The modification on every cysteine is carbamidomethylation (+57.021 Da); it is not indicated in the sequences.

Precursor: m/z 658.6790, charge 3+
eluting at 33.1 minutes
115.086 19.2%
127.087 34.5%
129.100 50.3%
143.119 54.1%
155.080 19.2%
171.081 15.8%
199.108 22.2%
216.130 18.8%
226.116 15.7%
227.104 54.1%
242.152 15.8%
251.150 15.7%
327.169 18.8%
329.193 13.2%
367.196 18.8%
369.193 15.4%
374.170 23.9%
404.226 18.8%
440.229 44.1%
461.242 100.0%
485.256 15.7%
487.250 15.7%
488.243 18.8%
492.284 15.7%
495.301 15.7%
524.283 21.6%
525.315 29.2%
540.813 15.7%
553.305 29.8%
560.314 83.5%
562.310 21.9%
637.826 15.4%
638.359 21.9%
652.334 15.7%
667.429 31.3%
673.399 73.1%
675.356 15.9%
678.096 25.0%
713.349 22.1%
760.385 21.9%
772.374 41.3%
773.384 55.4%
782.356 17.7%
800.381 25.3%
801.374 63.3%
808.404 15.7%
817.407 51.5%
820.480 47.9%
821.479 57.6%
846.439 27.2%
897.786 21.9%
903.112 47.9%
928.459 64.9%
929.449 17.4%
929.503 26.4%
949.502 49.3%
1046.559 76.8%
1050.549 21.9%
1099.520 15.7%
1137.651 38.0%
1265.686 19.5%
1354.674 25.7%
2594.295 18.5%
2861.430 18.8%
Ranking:
1. RPGELCSKPEFIVGGATR: confident
Modified residues: only the fixed ones | Formula: C85H140N26O26S | Theoretical neutral mass: 1973.0153 Da | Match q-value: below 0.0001 | Stretches of unproven order: R1-E4, G15-R18
Explained peaks:
* 329.193 = y3-H2O
* 374.170 = PEF internal
* 404.226 = y4
* 440.229 = b4
* 461.242 = y5
* 525.315 = a5
* 553.305 = b5
* 560.314 = y6
* 673.399 = y7
* 713.349 = b6
* 772.374 = a7
* 782.356 = b7-H2O
* 800.381 = b7
* 820.480 = y8
* 928.459 = b8
* 949.502 = y9
* 1046.559 = y10

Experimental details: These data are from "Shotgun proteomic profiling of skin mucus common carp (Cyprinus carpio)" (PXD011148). This sample is of Cyprinus carpio origin. Conditions of this sample: material: skin mucus; treatment: non-exposed control; group: non-exposed control. Digestion of the proteins employed trypsin. The data come from TripleTOF 5600.